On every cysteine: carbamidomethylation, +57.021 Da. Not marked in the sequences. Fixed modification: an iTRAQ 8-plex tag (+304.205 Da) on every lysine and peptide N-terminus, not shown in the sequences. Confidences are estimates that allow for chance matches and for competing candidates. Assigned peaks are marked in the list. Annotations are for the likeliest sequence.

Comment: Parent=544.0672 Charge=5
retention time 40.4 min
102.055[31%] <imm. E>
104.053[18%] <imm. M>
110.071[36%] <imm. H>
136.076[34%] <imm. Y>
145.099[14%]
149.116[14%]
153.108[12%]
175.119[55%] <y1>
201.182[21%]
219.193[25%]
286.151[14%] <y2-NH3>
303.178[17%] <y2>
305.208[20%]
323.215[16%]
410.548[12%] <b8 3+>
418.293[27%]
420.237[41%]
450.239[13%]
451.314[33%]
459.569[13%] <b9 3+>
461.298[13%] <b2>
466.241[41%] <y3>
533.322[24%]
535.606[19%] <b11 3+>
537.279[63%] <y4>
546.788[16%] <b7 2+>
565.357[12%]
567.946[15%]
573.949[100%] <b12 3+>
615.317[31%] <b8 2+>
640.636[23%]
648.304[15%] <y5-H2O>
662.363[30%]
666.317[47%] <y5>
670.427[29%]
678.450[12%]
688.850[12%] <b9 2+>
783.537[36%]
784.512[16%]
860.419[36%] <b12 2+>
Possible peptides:
1. VGIHEHDHFLDDMSLEAYQR | secure
Elemental formula: C112[13C]7H178N33[15N]O37S | Calculated monoisotopic mass: 2715.3018 Da | Precursor mass error: -0.8 ppm | Matched intensity: 59% | Backbone bonds with an ion: 11 of 19 | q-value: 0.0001 | Protein's organism: Penaeus vannamei | Peptide ends: one end was not made by the enzyme | Residues the ladder does not order: V1-G2, I3-D7, L10-D11, M13-L15

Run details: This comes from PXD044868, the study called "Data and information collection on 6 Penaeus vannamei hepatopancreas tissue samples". Source species: Penaeus vannamei. The sample: material: hepatopancreas; treatment: white spot syndrome virus infection; time: 12 h post infection. The protease here was trypsin. Acquisition instrument: Q Exactive HF.